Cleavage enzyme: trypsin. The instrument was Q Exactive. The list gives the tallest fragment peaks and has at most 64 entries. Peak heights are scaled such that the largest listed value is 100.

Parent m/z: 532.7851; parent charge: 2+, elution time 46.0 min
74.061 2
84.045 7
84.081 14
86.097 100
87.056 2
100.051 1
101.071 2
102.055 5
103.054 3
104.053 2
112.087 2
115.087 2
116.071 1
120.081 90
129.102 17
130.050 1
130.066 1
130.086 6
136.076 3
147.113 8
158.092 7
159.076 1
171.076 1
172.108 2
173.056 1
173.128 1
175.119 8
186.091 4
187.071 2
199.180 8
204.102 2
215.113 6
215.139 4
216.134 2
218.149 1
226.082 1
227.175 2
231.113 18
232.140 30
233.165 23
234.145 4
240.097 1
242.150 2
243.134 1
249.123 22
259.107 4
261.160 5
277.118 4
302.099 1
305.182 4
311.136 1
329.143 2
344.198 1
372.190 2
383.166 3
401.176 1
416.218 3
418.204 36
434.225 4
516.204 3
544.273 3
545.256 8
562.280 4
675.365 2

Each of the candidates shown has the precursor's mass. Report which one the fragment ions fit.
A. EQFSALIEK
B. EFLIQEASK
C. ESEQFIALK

EFLIQEASK, candidate B.

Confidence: high, 99%
Peak identities: immonium E-H2O (84.045), immonium K-NH3 (84.081), immonium L/I (86.097), immonium Q (101.071), a1 (102.055), immonium F (120.081), y1-H2O (129.102), y1-NH3 (130.086), y1 (147.113), AS internal (159.076), LI-CO internal (199.180), y2-H2O (216.134), LI internal (227.175), FL-CO internal (233.165), y2 (234.145), IQ internal (242.150), a2 (249.123), b2-H2O (259.107), FL internal (261.160), b2 (277.118), y3 (305.182), QEA-H2O internal (311.136), QEA internal (329.143), b3-H2O (372.190), y4-H2O (416.218), y4 (434.225), y5-H2O (544.273), y5-NH3 (545.256), y5 (562.280), y6 (675.365)